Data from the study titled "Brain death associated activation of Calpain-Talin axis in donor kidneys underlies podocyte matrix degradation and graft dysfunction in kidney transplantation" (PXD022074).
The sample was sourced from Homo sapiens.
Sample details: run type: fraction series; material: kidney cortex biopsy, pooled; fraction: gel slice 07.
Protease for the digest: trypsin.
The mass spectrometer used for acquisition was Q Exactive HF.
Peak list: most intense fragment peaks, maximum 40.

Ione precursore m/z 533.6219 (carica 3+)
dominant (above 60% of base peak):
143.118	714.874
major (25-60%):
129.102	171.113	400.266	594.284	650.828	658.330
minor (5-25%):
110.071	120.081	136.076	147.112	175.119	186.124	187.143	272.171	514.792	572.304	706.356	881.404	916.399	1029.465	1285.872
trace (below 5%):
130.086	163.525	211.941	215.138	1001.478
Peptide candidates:
  AVLGDDEITREPRK, probability 90%
Modified residues: none; Elemental formula: C67H115N21O24; Error: +0.9 ppm; Backbone bonds with an ion: 6 of 13; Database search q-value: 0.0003; Protein: Disks large homolog 1 (DLG1, Q12959); Organism: Homo sapiens; Observed mass: 1597.844 Da; Stretches of unproven order: A1-V2, G4-D5, E7-E11, P12-R13
Interpreted peaks: y1 (147.112), y3 (400.266), y8^2+ (514.792), y9^2+ (572.304), y11^2+ (658.330), y12^2+ (714.874), b2 (171.113), y1-H2O (129.102), y1-NH3 (130.086), y12-NH3^2+ (706.356), a2 (143.118), int IT-CO (187.143), int IT (215.138)